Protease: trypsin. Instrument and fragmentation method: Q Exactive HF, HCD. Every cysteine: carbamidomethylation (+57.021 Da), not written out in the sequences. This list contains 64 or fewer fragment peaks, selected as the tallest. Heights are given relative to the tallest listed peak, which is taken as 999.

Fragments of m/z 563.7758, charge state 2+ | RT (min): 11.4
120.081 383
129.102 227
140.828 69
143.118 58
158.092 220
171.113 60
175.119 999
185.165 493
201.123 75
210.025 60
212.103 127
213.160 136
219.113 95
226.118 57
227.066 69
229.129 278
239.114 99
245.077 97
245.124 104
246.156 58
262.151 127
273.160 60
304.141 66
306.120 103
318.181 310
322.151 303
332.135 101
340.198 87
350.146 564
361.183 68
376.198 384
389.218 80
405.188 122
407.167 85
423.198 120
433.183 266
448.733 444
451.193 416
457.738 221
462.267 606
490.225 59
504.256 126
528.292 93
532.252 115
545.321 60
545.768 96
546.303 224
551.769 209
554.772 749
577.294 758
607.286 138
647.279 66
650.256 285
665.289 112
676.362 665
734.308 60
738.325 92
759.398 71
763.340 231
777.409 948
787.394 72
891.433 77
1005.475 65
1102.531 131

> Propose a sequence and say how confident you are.
#1 [-17.0265]-QTHTVDSLSR	highly likely, 90%

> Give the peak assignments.
- 158.092: y1-NH3
- 175.119: y1
- 201.123: TV internal
- 239.114: TH internal
- 245.124: y2-NH3
- 262.151: y2
- 322.151: a3
- 332.135: b3-H2O
- 350.146: b3
- 423.198: a4
- 433.183: b4-H2O
- 448.733: y8-H2O^2+
- 451.193: b4
- 457.738: y8^2+
- 462.267: y4
- 532.252: b5-H2O
- 554.772: precursor-H2O^2+
- 577.294: y5
- 647.279: b6-H2O
- 665.289: b6
- 676.362: y6
- 734.308: b7-H2O
- 759.398: y7-H2O
- 777.409: y7